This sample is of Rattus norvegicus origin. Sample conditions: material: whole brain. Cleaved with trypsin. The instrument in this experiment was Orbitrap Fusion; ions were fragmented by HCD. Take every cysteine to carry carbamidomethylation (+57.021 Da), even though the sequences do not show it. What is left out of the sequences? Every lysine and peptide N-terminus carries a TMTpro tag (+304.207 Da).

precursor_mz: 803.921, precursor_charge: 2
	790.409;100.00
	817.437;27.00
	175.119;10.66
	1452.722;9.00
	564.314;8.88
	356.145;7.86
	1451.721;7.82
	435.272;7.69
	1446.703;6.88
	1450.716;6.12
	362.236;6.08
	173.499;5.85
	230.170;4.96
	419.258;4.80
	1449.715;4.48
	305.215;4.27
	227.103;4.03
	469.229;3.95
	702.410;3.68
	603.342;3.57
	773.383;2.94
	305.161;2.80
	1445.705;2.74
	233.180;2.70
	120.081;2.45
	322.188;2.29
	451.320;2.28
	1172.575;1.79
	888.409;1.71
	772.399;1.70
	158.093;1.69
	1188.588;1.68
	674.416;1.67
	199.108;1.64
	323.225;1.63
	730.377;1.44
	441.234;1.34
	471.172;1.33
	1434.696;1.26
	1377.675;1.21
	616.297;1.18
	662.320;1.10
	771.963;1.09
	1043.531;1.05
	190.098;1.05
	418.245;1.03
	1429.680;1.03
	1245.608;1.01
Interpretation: GGPSVDPEELFR
Match probability: 0.99
Formula: C65[13C]7H112N16[15N]2O23
Theoretical neutral mass: 1605.8323 Da
Backbone bonds with an ion: 9 of 11
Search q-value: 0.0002
Fragment assignments:
  120.081 imm. F
  158.093 y1-NH3+
  175.119 y1+
  199.108 internal-PE-CO
  227.103 internal-PE
  305.161 y2-NH3+
  305.215 tag ion
  322.188 y2+
  356.145 internal-PEE
  362.236 b1+
  418.245 y3-NH3+
  419.258 b2+
  435.272 y3+
  469.229 internal-PEEL
  471.172 internal-DPEE
  564.314 y4+
  603.342 b4+
  616.297 internal-PEELF
  674.416 a5+
  702.410 b5+
  772.399 y6-H2O+
  773.383 y6-NH3+
  790.409 y6+
  817.437 b6+
  888.409 y7-NH3+
  1043.531 b8+
  1172.575 b9+
  1188.588 y10+
  1245.608 y11+